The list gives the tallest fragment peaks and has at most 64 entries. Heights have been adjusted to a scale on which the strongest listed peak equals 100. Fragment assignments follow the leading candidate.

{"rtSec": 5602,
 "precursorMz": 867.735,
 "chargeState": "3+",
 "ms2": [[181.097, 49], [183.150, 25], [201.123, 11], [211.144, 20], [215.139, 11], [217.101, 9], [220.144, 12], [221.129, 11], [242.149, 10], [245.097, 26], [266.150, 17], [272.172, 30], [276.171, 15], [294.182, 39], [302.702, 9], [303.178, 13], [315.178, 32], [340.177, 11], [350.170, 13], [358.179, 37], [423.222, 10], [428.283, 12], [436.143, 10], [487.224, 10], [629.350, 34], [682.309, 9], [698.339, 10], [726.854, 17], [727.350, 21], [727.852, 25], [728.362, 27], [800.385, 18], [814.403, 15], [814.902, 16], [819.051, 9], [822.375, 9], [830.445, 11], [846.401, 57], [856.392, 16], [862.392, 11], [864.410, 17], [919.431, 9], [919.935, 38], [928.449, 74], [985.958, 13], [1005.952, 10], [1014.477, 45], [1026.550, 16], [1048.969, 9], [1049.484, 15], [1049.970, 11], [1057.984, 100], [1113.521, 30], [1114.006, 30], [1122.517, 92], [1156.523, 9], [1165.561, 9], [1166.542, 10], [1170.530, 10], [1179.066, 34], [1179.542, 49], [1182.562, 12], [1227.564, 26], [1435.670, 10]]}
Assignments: {"y2": 272.172, "y5": 629.350, "y5^2": 315.178, "y9": 1182.562, "y11^2": 698.339, "y12^2": 726.854, "y13^2": 800.385, "y14^2": 864.410, "y15^2": 928.449, "y16^2": 985.958, "y17^2": 1014.477, "y18^2": 1057.984, "y19^2": 1122.517, "y20^2": 1179.066, "y21^2": 1227.564, "b2": 245.097, "b3": 358.179, "b4": 487.224, "y6-NH3": 727.350, "y9-NH3": 1165.561, "y12-NH3": 1435.670, "y15-H2O^2": 919.431, "y15-NH3^2": 919.935, "y17-NH3^2": 1005.952, "y18-H2O^2": 1048.969, "y18-NH3^2": 1049.484, "y19-H2O^2": 1113.521, "y19-NH3^2": 1114.006, "y20-NH3^2": 1170.530, "b2-CH4SO": 181.097, "b3-CH4SO": 294.182, "b4-CH4SO": 423.222, "b7-CH4SO": 682.309, "b20-H2O^2": 1156.523, "a2": 217.101, "p-CH4SO^3": 846.401, "internal PI-CO": 183.150, "internal PI": 211.144}
Rank 1: M[Oxidation]PIESGDQQFGNVYFQDNSRPR 99%
Mods: oxidation on M1
Formula: C111H165N33O38S
Monoisotopic mass: 2600.1714 Da
Matched intensity: 73%
Cleavages seen: 14 of 21
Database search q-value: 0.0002
Source protein: CX domain-containing protein (CELE_H06I04.6, C7GIK1)
Position in protein: 224-245
Stretches of unproven order: N12-V13, Y14-D17, N18-R20, P21-R22

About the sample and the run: Species listed for the study: Caenorhabditis elegans and Homo sapiens. The protease here was trypsin. Fragmentation was carried out by HCD, with Q Exactive HF as the instrument.